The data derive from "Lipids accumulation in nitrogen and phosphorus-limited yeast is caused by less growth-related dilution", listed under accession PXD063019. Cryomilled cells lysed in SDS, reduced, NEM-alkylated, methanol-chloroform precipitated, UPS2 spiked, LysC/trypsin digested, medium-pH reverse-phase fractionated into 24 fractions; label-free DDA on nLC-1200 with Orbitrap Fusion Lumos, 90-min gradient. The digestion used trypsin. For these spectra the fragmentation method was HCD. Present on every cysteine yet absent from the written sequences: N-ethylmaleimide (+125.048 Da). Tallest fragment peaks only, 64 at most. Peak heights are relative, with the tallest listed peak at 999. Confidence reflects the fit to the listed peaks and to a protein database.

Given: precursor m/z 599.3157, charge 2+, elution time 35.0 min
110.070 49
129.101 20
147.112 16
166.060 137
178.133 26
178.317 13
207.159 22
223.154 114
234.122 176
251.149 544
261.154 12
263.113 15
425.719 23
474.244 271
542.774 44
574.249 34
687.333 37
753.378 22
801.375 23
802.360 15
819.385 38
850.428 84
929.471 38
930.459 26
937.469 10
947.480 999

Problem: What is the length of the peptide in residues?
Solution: Number of residues: 10.

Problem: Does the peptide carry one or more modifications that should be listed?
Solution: No, none to report.

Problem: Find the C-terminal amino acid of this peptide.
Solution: K = lysine.

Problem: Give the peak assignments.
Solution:
ion	m/z
y8	947.480
b2	251.149
y8²⁺	474.244
a2	223.154
y7	850.428
Imm-H	110.070
y9²⁺	542.774
y8-H2O	929.471
internal PPSYEL	687.333
internal PPSYE	574.249
y8-NH3	930.459
y7²⁺	425.719
y6	753.378
y1-H2O	129.101
y1	147.112
y2	261.154
b8	937.469

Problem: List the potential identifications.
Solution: LHPPSYELNK, 99%

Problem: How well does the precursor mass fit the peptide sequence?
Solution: Calculation gives m/z 599.3168, hence an error of -1.8 ppm.

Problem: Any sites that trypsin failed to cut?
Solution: Count: 0.